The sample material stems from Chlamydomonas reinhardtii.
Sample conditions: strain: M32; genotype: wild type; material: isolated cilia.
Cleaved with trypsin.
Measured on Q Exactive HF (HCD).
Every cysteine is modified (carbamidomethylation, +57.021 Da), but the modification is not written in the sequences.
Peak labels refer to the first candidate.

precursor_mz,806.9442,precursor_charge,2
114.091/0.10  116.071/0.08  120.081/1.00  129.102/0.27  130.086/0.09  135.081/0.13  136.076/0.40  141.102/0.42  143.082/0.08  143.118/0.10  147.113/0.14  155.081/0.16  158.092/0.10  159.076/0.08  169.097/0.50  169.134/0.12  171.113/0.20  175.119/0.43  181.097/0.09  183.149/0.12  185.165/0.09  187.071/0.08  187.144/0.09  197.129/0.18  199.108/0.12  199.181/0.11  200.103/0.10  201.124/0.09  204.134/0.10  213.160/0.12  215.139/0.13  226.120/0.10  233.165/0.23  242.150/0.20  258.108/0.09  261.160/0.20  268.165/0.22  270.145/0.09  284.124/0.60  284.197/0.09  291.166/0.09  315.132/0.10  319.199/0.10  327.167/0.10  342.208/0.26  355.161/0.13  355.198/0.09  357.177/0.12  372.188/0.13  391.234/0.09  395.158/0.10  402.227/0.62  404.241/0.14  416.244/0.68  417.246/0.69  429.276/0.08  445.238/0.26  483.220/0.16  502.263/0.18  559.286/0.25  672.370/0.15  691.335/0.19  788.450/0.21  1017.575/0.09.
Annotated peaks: y1 = 147.113, y2 = 204.134, y3 = 291.166, y5 = 445.238, y6 = 502.263, y7 = 559.286, y8 = 672.370, y11 = 1017.575, b2 = 169.097, b3 = 284.124, b4 = 355.161, b5 = 483.220, y1-18 = 129.102, y1-17 = 130.086, a2 = 141.102, a4 = 327.167, internal ADA = 258.108, internal DAQ = 315.132, internal FVLG = 417.246, F immonium = 120.081
Sequences that fit:
1. PADAQIVFVLGGPGSGK (99%)
Modified residues: none; Error: +7.3 ppm; Precursor neutral mass: 1611.874 Da; Cleavage: one end was not made by the enzyme; Residues the ladder does not order: P1-A2, V7-V9, P13-G14